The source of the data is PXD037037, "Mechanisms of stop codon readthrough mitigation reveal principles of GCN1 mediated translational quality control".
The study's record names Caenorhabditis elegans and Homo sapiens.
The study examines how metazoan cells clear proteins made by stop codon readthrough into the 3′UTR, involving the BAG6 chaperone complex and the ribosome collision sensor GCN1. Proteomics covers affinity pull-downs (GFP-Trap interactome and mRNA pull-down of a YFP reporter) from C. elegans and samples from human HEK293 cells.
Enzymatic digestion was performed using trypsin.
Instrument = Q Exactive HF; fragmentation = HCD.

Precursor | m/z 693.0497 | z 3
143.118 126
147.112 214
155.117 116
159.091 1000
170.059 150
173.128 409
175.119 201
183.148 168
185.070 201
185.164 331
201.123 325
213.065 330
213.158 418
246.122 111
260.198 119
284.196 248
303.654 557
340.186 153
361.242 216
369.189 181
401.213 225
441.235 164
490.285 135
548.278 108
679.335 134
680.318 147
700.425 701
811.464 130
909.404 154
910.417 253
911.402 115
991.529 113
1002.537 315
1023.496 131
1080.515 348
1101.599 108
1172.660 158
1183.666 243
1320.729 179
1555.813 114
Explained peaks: y1 at 147.112, y2 at 260.198, y3 at 361.242, y4 at 490.285, y6 at 700.425, y12 at 1183.666, y13 at 1320.729, b2 at 201.123, y7-17 at 811.464, b3-18 at 369.189, a2 at 173.128, LV-28 internal at 185.164, LV internal at 213.158, PIE internal at 340.186, PIET internal at 441.235, Imm-W at 159.091
Putative peptide: LSWASLVHGGGALQPIETLK
ID confidence: 90%
Molecular formula: C95H153N25O27 | Calculated monoisotopic mass: 2076.1368 Da | Precursor error: -4.6 ppm | Matched intensity: 52% | Bonds covered: 8 of 19 | Source protein: Protein hinderin (KIAA1328, Q86T90) | Residues: 340-359